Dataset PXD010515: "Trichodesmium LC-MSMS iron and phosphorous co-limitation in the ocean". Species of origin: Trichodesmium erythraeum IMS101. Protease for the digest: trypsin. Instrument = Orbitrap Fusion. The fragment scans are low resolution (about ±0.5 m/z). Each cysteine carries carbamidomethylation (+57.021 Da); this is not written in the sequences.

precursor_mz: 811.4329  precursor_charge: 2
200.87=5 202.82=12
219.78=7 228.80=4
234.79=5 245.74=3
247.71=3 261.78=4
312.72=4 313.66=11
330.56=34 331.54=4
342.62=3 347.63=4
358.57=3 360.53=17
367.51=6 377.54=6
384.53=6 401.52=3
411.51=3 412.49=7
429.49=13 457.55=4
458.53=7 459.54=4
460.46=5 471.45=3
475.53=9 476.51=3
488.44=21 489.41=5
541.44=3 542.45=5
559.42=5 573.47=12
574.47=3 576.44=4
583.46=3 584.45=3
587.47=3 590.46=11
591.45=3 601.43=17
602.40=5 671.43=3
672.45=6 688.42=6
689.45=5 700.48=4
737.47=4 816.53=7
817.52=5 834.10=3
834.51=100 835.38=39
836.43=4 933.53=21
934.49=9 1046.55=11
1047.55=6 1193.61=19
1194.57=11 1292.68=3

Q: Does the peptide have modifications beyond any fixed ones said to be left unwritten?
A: No reportable modification.

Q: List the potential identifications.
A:
1) SNQVFLVPFDQLSK: 99%

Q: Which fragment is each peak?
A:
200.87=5[none] 202.82=12[none]
219.78=7[none] 228.80=4[none]
234.79=5[none] 245.74=3[none]
247.71=3[none] 261.78=4[none]
312.72=4[none] 313.66=11[none]
330.56=34[b3] 331.54=4[none]
342.62=3[none] 347.63=4[none]
358.57=3[none] 360.53=17[none]
367.51=6[none] 377.54=6[none]
384.53=6[none] 401.52=3[none]
411.51=3[none] 412.49=7[none]
429.49=13[b4] 457.55=4[none]
458.53=7[none] 459.54=4[none]
460.46=5[none] 471.45=3[none]
475.53=9[y4] 476.51=3[y4 isotope]
488.44=21[none] 489.41=5[none]
541.44=3[none] 542.45=5[none]
559.42=5[b5-17] 573.47=12[y5-17]
574.47=3[y5-17 isotope] 576.44=4[b5]
583.46=3[none] 584.45=3[none]
587.47=3[none] 590.46=11[y5]
591.45=3[y5 isotope] 601.43=17[none]
602.40=5[none] 671.43=3[b6-18]
672.45=6[b6-17] 688.42=6[none]
689.45=5[none] 700.48=4[none]
737.47=4[y6] 816.53=7[y7-18]
817.52=5[none] 834.10=3[none]
834.51=100[y7] 835.38=39[y7 isotope]
836.43=4[none] 933.53=21[y8]
934.49=9[y8 isotope] 1046.55=11[y9]
1047.55=6[y9 isotope] 1193.61=19[y10]
1194.57=11[y10 isotope] 1292.68=3[y11]

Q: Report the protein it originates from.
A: Phycobilisome linker polypeptide (Tery_4104, Q10XB2), residues 257 to 270.

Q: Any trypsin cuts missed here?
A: Missed cleavages: none.

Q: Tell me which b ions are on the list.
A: b3, b4 and b5.

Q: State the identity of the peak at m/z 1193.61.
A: m/z 1193.61 is assigned as y10, that is, the last 10 residues (FLVPFDQLSK), charge 1+.